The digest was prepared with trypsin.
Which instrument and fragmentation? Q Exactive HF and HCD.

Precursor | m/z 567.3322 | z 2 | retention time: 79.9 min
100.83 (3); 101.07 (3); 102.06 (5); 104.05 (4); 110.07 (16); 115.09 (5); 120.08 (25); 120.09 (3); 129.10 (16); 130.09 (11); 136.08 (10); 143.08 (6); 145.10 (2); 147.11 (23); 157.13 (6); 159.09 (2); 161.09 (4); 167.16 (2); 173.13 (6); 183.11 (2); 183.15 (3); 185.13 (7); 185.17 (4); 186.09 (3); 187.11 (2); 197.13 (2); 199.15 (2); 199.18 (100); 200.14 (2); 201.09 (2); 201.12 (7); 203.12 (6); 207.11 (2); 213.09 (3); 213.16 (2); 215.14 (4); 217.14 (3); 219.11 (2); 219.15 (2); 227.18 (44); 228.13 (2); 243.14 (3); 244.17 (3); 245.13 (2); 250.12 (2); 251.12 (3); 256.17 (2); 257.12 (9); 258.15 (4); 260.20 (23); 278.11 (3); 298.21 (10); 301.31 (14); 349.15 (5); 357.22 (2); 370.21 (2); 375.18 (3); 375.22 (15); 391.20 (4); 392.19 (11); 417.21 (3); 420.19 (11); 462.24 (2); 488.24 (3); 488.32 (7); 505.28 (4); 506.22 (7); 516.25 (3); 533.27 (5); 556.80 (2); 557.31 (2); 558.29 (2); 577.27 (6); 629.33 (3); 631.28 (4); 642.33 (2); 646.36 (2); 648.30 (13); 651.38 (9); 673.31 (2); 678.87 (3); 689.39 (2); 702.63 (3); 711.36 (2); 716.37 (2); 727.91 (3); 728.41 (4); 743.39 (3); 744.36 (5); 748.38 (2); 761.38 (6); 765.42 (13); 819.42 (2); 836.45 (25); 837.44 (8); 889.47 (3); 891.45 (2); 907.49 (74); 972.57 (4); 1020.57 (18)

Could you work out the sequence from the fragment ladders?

Neutral precursor mass: 1132.650 Da, from m/z 567.3322 at charge 2+.

The y ladder begins at 19.018 (water plus a proton) and is read from the C-terminus:
y1 147.11: +128.09 = K
y2 260.20: +113.09 = L/I
y3 375.22: +115.02 = D
y4 488.32: +113.10 = L/I
y5 651.38: +163.06 = Y
y6 765.42: +114.04 = N
y7 836.45: +71.03 = A
y8 907.49: +71.04 = A
y9 1020.57: +113.08 = L/I
Beyond the last y ion, up to the whole peptide (MH+): 113.09 = L/I

b series from the N-terminal end, starting value H+ (1.007):
b2 227.18: +226.17 = perhaps L/I + L/I
b3 298.21: +71.03 = A
b? 646.36: +348.15 = a stretch that the mass alone does not identify

We match the spectrum to ILAANYLDIK, calculated mass 1132.649 Da. These steps cannot tell L from I.

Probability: 0.99
Peak assignments: internal AA-CO 115.09, y1-H2O 129.10, y1-NH3 130.09, Imm-Y 136.08, internal AA 143.08, y1 147.11, internal LA-CO 157.13, internal LA 185.13, internal AN 186.09, a2 199.18, b2 227.18, internal NY-CO 250.12, internal LAA 256.17, internal AAN 257.12, y2 260.20, internal NY 278.11, b3 298.21, internal ANY 349.15, y3-H2O 357.22, internal LAAN 370.21, y3 375.22, internal NYL 391.20, internal AANY 420.19, internal ANYL 462.24, y4 488.32, internal NYLD 506.22, b6-NH3 629.33, b6 646.36, y5 651.38, y6-NH3 748.38, y6 765.42, y7-NH3 819.42, y7 836.45, y8-H2O 889.47, y8 907.49, y9 1020.57